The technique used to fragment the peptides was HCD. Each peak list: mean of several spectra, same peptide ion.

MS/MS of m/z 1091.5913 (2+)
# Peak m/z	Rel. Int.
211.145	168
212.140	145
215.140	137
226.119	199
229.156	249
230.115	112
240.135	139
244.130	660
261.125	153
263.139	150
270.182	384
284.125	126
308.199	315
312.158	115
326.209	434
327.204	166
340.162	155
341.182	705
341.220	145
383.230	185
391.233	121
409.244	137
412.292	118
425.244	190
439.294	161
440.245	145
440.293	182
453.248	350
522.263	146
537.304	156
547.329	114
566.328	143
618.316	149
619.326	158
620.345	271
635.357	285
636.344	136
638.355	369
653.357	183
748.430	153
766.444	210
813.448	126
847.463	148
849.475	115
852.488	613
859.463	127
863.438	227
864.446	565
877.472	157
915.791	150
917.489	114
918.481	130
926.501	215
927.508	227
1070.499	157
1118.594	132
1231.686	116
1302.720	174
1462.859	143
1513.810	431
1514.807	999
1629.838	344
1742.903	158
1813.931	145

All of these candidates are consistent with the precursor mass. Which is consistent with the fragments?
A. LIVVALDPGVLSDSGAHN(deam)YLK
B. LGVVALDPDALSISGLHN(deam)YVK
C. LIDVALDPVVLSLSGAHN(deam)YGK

Candidate B. A count of matched b and y ions gives 0 for A, 11 for B and 0 for C.

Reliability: 0.99
What each peak is:
1514.81,y14
270.18,b3
1629.84,y15
229.16,y2-NH3
863.44,y16-NH3^2+
440.29,b5
1302.72,y12
327.20,GVVA internal
1742.90,y16
1813.93,y17
409.24,y3
1118.59,y10
918.48,y8
284.13,PDA internal
391.23,y3-H2O
412.29,a5
1231.69,y11